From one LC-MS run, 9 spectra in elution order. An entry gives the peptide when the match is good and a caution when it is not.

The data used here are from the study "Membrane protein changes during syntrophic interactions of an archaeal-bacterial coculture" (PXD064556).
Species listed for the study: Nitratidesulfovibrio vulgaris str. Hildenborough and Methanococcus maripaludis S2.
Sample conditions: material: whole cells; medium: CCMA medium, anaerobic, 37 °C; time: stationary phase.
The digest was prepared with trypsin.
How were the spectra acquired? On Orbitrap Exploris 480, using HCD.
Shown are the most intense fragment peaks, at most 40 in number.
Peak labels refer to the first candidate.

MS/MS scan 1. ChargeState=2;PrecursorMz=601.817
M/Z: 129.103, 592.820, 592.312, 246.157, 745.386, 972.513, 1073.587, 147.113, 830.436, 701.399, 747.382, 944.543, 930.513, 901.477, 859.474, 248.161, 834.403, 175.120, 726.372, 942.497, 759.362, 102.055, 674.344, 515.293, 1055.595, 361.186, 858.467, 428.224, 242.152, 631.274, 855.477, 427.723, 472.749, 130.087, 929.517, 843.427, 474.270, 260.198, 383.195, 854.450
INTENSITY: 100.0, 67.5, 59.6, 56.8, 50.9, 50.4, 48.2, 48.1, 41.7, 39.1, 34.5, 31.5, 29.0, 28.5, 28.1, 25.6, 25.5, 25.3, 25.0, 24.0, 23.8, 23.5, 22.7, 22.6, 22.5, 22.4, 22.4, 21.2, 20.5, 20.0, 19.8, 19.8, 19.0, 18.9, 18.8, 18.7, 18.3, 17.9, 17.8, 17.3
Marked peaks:
immonium E	102.055
y1	175.120
y2	246.157
y3	361.186
y4	474.270
precursor-H2O^2	592.312
y6	701.399
y7	830.436
y8	901.477
y9	972.513
Possible identities:
1. QTAAENLIDAR via the M+1 peak (prob. 99%)
Molecular formula: C49H84N16O19
Protein's organism: Nitratidesulfovibrio vulgaris
Order taken from the database: Q1-T2, N6-L7

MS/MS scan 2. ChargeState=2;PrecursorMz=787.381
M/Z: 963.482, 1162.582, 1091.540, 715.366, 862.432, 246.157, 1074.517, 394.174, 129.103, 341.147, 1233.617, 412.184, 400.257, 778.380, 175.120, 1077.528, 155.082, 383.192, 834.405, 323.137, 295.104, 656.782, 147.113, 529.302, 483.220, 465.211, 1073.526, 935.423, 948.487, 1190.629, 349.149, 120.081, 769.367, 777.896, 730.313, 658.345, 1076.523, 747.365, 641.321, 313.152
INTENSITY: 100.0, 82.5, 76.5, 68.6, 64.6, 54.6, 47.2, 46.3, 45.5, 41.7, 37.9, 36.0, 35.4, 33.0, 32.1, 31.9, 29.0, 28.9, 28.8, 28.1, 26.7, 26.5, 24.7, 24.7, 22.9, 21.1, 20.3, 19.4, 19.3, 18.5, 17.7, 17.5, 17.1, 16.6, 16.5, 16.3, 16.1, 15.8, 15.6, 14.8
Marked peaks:
immonium F	120.081
y1-H2O	129.103
y1	147.113
internal GP	155.082
a4	313.152
b4-H2O	323.137
b4	341.147
internal EGPV	383.192
b5-H2O	394.174
y4	400.257
b5	412.184
b6-H2O	465.211
b6	483.220
y5	529.302
y6-NH3	641.321
y6	658.345
y7	715.366
precursor-H2O^2	778.380
y8	862.432
y9	963.482
y10-H2O	1073.526
y10-NH3	1074.517
y10	1091.540
y11	1162.582
y12	1233.617
Possible identities:
1. DGS(-h2o)VAAQTFGEEGPVK (prob. 50%)
2. D(-h2o)GSVAAQTFGEEGPVK (prob. 35%)
The doubt is over which residue is modified.
Protein's organism: Nitratidesulfovibrio vulgaris

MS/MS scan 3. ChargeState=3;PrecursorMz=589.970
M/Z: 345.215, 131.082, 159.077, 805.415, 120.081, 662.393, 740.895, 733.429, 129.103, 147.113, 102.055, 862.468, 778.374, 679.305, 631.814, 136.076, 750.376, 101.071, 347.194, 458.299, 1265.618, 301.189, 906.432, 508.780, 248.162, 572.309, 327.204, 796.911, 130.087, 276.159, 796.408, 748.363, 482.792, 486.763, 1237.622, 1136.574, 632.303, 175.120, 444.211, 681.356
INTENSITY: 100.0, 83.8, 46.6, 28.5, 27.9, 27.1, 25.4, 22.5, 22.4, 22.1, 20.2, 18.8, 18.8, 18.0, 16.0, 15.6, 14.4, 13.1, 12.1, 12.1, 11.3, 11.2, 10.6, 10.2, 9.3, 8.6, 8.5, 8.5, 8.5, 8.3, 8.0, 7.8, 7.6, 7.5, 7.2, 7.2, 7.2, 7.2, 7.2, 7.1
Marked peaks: none
Possible identities: no peptide assigned

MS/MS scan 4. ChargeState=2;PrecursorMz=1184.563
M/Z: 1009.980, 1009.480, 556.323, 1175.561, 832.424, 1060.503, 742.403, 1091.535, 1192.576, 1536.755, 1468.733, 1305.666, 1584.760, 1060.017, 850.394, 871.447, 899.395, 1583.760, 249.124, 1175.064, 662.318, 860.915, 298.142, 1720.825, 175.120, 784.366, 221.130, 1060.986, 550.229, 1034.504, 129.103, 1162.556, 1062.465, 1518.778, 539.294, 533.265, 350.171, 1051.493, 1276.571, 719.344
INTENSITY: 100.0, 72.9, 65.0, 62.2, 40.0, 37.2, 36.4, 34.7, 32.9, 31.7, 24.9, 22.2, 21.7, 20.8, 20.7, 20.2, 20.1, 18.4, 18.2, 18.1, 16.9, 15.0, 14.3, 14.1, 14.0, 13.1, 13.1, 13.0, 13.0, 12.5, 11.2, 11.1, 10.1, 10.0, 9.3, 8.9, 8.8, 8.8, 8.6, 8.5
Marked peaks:
y1	175.120
a2	221.130
b2	249.124
internal PEA	298.142
b3	350.171
y5-NH3	539.294
internal PEAHD	550.229
y5	556.323
y6	742.403
b7	784.366
y14^2	860.915
y7	871.447
b8	899.395
y17^2	1009.480
y17^2 isotope	1009.980
y8	1034.504
y18-NH3^2	1051.493
b9	1062.465
y9	1091.535
precursor-H2O^2	1175.064
precursor-NH3^2	1175.561
y10	1192.576
y11	1305.666
y12	1468.733
y13	1583.760
y13 isotope	1584.760
y14	1720.825
Possible identities:
1. TFTPEAHDYLTGYEWPGNIR via the M+1 peak (prob. 99%)
Molecular formula: C109H151N27O33
Protein's organism: Nitratidesulfovibrio vulgaris
Order taken from the database: T1-F2, P4-A6, P16-I19

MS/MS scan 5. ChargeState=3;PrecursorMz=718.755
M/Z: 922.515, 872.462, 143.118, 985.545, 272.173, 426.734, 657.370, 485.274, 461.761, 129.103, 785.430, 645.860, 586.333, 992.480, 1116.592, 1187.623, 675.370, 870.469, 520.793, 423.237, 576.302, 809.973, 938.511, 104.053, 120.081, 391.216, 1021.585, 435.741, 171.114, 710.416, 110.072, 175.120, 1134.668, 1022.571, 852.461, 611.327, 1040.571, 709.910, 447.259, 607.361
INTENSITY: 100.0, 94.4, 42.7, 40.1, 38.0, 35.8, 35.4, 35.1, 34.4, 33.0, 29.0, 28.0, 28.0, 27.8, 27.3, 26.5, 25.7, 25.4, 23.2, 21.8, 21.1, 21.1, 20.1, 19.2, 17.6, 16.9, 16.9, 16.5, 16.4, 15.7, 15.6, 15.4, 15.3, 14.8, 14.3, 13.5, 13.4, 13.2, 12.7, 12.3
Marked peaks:
immonium H	110.072
y1	175.120
b4	423.237
y8^2	461.761
b6	607.361
y5	611.327
y15^2	809.973
y8	922.515
y9	1021.585
y10	1134.668
Possible identities:
1. VH(ox)VALAGLDKLVPTLHDALR (prob. 35%)

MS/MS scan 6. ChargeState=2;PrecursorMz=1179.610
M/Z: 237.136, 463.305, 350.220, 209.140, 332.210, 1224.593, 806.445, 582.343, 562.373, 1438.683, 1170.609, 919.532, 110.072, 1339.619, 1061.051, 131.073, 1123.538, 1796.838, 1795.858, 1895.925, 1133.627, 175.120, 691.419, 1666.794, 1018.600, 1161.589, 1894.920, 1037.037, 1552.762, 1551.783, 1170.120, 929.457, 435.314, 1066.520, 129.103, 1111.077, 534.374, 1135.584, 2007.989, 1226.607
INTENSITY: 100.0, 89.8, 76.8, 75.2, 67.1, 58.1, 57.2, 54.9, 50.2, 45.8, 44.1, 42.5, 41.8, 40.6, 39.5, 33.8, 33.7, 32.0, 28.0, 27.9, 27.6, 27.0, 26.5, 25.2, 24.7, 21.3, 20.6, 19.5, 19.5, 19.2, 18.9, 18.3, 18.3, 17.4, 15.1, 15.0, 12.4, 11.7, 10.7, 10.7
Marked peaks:
immonium H	110.072
y1	175.120
a2	209.140
b2	237.136
b3-H2O	332.210
b3	350.220
a4	435.314
b4	463.305
b5	562.373
y4	582.343
b6	691.419
b7	806.445
b8	919.532
y7	929.457
b9	1018.600
y18^2	1061.051
y8	1066.520
y9	1123.538
b10	1133.627
precursor-NH3^2	1170.609
y10	1224.593
y11	1339.619
y12	1438.683
y13	1551.783
y14	1666.794
y15	1795.858
y16	1894.920
y16 isotope	1895.925
y17	2007.989
Possible identities:
1. HVLIVEDIVDTGHTMDFLFR via the M+1 peak (prob. 99%)
Molecular formula: C107H165N27O31S
Protein's organism: Nitratidesulfovibrio vulgaris
Order taken from the database: H1-V2, T14-D16, F17-F19

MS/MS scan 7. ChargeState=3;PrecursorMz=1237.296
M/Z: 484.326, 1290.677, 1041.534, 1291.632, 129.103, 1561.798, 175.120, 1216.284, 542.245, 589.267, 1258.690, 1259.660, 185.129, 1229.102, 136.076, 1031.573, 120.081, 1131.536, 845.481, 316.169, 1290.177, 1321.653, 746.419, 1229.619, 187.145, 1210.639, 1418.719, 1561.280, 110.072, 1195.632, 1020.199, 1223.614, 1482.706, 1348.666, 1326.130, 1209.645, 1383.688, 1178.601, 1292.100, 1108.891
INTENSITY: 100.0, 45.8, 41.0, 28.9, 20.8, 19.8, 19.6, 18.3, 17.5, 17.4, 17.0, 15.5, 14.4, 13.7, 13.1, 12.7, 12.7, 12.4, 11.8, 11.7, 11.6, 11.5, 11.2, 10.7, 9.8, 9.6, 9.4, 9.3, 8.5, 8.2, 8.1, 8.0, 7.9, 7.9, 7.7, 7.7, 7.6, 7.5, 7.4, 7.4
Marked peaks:
immonium H	110.072
immonium F	120.081
immonium Y	136.076
y1	175.120
b2	185.129
b3	316.169
y4	484.326
internal PESLD	542.245
b6	589.267
y6	746.419
y7	845.481
y8	1031.573
y22^2	1290.677
y11	1418.719
b27^2	1482.706
y27^2	1561.280
Possible identities:
1. IAMASDPESLDPHM(ox)Q(deam)LSGPILAYSHWVFDPLVR (prob. 45%)
2. IAMASDPESLDPHM(ox)QLSGPILAYSHWVFDPLVR via the M+1 peak (prob. 25%)
3. IAMASDPESLDPH(ox)MQLSGPILAYSHWVFDPLVR via the M+1 peak (prob. 15%)

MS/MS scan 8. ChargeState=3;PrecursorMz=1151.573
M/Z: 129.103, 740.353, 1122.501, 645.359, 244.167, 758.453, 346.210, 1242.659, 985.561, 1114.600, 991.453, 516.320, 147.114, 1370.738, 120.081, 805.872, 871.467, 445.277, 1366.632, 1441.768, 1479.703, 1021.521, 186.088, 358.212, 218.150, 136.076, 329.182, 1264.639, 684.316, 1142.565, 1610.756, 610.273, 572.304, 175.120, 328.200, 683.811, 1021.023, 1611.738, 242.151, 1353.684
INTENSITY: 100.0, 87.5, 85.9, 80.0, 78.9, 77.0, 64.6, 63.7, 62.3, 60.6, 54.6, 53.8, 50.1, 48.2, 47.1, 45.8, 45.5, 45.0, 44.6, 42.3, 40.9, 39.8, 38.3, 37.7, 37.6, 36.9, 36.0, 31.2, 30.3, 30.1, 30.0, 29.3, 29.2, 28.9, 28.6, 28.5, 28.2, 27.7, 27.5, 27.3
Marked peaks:
b2-NH3^2	120.081
y1-H2O	129.103
y1	147.114
y2	218.150
y3-H2O	328.200
y3-NH3	329.182
y3	346.210
internal PFL	358.212
y4	445.277
y5	516.320
b11^2	610.273
y6	645.359
b12^2	683.811
b12^2 isotope	684.316
b13^2	740.353
y7	758.453
b14^2	805.872
y9	985.561
b9	991.453
y10	1114.600
b10	1122.501
y11	1242.659
y12-NH3	1353.684
b12	1366.632
y12	1370.738
y13	1441.768
b13	1479.703
b14	1610.756
Possible identities:
1. VRASEEFGDMPFLMVTAEAQQENIIEAVQAK via the M+1 peak (prob. 99%)
Molecular formula: C150H239N39O50S2
Protein's organism: Nitratidesulfovibrio vulgaris
Order taken from the database: V1-D9, V15-E18, N23-I24

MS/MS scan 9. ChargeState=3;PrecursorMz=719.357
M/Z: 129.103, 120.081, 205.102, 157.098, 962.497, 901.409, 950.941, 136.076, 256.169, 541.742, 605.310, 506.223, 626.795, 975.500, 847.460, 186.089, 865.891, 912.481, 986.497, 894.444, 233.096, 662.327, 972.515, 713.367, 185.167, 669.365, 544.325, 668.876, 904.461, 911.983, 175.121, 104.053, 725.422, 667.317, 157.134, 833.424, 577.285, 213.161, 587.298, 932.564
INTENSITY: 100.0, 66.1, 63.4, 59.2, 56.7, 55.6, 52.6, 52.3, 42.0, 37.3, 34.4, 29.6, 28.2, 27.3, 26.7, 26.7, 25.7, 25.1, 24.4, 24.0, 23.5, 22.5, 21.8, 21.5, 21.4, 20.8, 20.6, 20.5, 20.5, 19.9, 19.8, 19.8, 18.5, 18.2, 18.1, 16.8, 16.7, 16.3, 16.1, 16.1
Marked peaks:
immonium M	104.053
a2	129.103
b2	157.098
y1	175.121
b3	256.169
y5-H2O	587.298
y5	605.310
y19^3	667.317
y7	833.424
y16^2	865.891
y17^2	901.409
y8	904.461
y18^2	950.941
y9	975.500
Possible identities:
1. GVVVASTTEEAVAALDEIMGR, carrying a potassium ion in place of a proton (+37.956 Da) at an undetermined site (prob. 40%)